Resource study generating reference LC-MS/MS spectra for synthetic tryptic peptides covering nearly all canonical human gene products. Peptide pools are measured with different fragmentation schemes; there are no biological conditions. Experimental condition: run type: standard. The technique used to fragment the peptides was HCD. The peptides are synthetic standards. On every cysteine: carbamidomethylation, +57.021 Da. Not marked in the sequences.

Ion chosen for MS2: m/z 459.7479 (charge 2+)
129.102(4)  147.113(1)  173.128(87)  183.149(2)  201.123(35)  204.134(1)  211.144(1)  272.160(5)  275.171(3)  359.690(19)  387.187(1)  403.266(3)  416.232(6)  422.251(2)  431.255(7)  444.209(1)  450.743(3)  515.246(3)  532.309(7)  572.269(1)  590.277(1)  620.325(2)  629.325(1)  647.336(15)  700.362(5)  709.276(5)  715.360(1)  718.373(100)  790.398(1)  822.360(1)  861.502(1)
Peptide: SIADEKAGK
How sure: confident
PTMs: none
Elemental formula: C38H67N11O15
Monoisotopic mass: 917.4818 Da
Error: -0.6 ppm
Observed mass: 917.481 Da
Order not fixed by the main ion series: none
Peak identities:
718.37	y_7
173.13	a_2
201.12	b_2
359.69	y_7 2+
647.34	y_6
532.31	y_5
416.23	y_8 2+
272.16	b_3
700.36	y_7-H2O
129.10	y_1-H2O
450.74	p-H2O 2+
403.27	y_4
275.17	y_3
444.21	internal ADEK
204.13	y_2
387.19	b_4
147.11	y_1
715.36	b_7
629.33	y_6-H2O